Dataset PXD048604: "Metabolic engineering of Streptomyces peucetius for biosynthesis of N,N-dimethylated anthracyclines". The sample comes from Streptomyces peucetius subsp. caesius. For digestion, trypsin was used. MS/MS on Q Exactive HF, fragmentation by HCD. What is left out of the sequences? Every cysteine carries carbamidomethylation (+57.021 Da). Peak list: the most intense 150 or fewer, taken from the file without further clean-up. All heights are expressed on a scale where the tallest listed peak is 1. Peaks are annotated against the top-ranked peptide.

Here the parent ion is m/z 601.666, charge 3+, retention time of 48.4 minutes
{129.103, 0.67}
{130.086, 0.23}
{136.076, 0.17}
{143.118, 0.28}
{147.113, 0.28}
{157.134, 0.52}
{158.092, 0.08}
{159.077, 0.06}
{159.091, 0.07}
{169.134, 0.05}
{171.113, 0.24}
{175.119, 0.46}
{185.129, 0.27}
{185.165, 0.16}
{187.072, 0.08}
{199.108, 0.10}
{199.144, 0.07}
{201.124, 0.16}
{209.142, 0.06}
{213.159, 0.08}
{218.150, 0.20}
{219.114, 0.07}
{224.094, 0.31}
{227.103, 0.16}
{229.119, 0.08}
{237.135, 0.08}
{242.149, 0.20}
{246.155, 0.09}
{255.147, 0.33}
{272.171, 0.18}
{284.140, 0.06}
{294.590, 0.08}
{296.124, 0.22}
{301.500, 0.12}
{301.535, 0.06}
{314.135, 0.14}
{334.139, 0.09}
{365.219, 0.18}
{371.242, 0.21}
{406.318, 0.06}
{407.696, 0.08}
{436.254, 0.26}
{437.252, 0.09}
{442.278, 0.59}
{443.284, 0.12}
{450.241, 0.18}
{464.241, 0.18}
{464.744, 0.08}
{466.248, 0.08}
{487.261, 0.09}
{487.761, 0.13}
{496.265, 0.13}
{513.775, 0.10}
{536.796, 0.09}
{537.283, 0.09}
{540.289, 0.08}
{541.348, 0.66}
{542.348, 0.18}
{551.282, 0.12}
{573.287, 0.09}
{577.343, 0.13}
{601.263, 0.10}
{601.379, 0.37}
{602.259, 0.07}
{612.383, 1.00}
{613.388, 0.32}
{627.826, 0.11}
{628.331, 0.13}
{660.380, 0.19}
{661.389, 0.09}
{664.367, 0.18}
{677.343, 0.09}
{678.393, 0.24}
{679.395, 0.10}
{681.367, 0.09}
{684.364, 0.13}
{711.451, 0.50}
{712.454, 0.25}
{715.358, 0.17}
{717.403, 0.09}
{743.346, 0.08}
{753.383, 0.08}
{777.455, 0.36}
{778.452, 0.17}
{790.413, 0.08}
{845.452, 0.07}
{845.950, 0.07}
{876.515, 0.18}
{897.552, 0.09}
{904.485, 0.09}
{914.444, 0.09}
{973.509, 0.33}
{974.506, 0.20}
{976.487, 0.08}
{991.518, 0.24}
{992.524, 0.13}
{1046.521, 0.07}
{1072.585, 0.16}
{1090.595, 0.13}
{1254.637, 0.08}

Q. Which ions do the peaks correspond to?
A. 147.11 y1, 218.15 y2, 365.22 y3, 436.25 y4, 551.28 y5, 664.37 y6, 777.46 y7, 876.52 y8, 540.29 y14^3, 845.45 y15^2, 185.13 b2, 242.15 b3, 790.41 b7, 464.24 b8^2, 513.78 b9^2, 684.36 b12^2, 129.10 y1-H2O, 130.09 y1-NH3, 201.12 y2-NH3, 157.13 a2, 334.14 internal DAF, 136.08 imm(Y), 464.74 b8^2 13C, 778.45 y7 13C, 845.95 y15^2 13C

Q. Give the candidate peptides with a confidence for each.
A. LAGEKQYHVLLDAFAK
Confidence: 0.99
Probably co-isolated: LVAHGVTPESVVAVAVPR, charge 3, m/z 601.02; its peaks: 175.12 y1, 213.16 b2, 272.17 y2, 371.24 y3, 442.28 y4, 541.35 y5, 577.34 b6, 612.38 y6, 678.39 b7, 711.45 y7, 897.55 y9, 904.49 b9, 991.52 b10, 1090.60 b11